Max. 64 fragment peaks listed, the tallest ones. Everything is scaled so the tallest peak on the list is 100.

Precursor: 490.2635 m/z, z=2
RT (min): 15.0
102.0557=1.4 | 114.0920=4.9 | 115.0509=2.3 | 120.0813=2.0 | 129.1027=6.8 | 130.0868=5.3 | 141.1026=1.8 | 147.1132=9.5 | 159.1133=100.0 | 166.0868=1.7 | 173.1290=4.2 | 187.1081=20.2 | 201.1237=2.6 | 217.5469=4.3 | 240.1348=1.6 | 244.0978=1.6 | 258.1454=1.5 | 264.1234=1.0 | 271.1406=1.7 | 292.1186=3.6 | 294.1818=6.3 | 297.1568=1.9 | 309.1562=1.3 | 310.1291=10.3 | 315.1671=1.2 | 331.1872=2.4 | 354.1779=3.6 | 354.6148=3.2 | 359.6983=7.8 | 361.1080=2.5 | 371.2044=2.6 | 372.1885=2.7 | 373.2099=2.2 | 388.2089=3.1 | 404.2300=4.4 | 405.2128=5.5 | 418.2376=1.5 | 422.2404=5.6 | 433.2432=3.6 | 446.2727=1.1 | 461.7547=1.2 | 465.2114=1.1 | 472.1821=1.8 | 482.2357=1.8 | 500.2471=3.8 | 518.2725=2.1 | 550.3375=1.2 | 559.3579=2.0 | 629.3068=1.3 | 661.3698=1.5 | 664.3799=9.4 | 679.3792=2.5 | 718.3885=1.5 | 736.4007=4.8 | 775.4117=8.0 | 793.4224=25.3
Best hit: SVEK[+114.0429]QFK
Posterior probability: 99%
Close rivals: none found
Precursor error: -1.0 ppm
Share of listed intensity explained: 72%
Cleavages seen: 5 of 6
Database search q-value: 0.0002
From protein: Ubiquitin-protein ligase E3A (UBE3A, Q05086)
Protein positions: 725-731
Taxon: Homo sapiens
Identified fragments: y1 at 147.1132 | y2 at 294.1818 | y3 at 422.2404 | y4 at 664.3799 | y5 at 793.4224 | b2 at 187.1081 | y1-H2O at 129.1027 | y1-NH3 at 130.0868 | y3-H2O at 404.2300 | y3-NH3 at 405.2128 | y5-H2O at 775.4117 | y5-H2O++ at 388.2089 | a2 at 159.1133 | int EK[+114.0429]-H2O at 354.1779 | int K[+114.0429]Q at 371.2044 | int EK[+114.0429] at 372.1885 | int EK[+114.0429]Q-H2O at 482.2357 | int EK[+114.0429]Q at 500.2471 | int K[+114.0429]QF at 518.2725 | imm. E at 102.0557 | imm. F at 120.0813

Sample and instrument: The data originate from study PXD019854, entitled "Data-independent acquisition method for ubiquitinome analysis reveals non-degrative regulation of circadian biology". Organism(s): Homo sapiens. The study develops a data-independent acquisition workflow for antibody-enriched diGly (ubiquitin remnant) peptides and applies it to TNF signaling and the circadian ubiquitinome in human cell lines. The sample: strain: U2OS; material: cells; treatment: MG132 (proteasome inhibitor); dose: 10 µM; time: 4 h; medium: DMEM with 10% fetal bovine serum; extract: diGly (K-ε-GG) antibody enrichment; fraction: pool P1. Protein cleavage by trypsin. Instrument: Q Exactive, HCD.